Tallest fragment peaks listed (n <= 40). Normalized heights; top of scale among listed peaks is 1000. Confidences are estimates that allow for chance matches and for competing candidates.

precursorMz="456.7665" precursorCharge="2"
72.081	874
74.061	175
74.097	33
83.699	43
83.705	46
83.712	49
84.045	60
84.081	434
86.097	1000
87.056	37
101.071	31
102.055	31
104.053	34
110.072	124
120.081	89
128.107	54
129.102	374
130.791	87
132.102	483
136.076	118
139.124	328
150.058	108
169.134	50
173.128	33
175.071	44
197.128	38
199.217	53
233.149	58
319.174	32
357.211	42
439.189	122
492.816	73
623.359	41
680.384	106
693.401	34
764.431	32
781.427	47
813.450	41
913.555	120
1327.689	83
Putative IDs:
1. VPRVGNGTL (prob. 0.99)
PTMs: none; Precursor error: -0.5 ppm; Explained intensity: 52%; Cleavages seen: 5 of 8; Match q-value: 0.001; From protein: Transmembrane protein 170A (TMEM170A, Q8WVE7); Location: 25-33; Protein's organism: Homo sapiens; Precursor neutral mass: 911.518 Da; Stretches of unproven order: R3-N6
Peak identities: {"Imm-L/I": 86.097, "Imm-V": 72.081, "y1": 132.102, "Imm-T": 74.061, "b7": 680.384, "y2": 233.149, "a2": 169.134, "b8": 781.427, "b6": 623.359, "y8": 813.450, "b2": 197.128, "Imm-N": 87.056}

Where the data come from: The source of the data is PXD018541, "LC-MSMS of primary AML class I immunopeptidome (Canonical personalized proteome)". Organism(s): Homo sapiens. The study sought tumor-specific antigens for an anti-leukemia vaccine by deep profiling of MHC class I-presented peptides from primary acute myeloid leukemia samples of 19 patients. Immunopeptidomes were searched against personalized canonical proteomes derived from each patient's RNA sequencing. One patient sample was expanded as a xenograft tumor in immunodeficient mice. The sample: material: leukemic blasts; clinical group: acute myeloid leukemia; extract: MHC class I peptides. Measurement was carried out with no protease digestion. The instrument was Q Exactive HF.